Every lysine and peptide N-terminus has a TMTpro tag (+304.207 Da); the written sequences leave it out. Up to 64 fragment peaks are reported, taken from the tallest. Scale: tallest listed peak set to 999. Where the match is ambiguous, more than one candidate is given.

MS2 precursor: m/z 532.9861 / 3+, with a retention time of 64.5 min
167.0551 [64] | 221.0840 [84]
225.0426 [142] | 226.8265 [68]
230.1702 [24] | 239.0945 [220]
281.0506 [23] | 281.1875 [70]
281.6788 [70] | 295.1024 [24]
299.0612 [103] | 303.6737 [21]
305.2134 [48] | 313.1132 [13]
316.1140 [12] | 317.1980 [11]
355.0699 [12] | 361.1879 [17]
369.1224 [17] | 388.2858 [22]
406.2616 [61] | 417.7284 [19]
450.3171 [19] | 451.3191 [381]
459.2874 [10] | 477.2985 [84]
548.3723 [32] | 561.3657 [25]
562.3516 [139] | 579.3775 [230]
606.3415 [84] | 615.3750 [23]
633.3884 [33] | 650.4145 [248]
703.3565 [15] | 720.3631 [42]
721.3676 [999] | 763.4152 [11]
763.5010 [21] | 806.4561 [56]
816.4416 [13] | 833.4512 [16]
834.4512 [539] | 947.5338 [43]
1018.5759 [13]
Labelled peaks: 281.6788 y2-NH3 2+ | 305.2134 whole tag | 316.1140 internal AED | 317.1980 y3-NH3 2+ | 406.2616 b1 | 451.3191 y1 | 459.2874 b2-H2O | 477.2985 b2 | 561.3657 y2-H2O | 562.3516 y2-NH3 | 579.3775 y2 | 606.3415 b3 | 633.3884 y3-NH3 | 650.4145 y3 | 703.3565 b4-H2O | 721.3676 b4 | 763.5010 y4 | 806.4561 a5 | 816.4416 b5-H2O | 834.4512 b5 | 947.5338 b6 | 1018.5759 b7
Possible identities:
- TAEDLLAQK, confident
Chemical formula: C58[13C]14H123N13[15N]4O22
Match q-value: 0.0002
Species: Bdellovibrio bacteriovorus

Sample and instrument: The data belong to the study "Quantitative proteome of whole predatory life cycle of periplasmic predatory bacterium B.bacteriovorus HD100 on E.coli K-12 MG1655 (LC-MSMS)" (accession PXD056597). The sample comes from Bdellovibrio bacteriovorus HD100. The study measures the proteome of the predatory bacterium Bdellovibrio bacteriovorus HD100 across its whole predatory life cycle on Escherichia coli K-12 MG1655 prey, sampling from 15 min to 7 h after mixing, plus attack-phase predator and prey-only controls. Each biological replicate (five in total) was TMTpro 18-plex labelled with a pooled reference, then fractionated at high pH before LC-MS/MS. Digest: trypsin. Analysis was carried out on Orbitrap Fusion Lumos.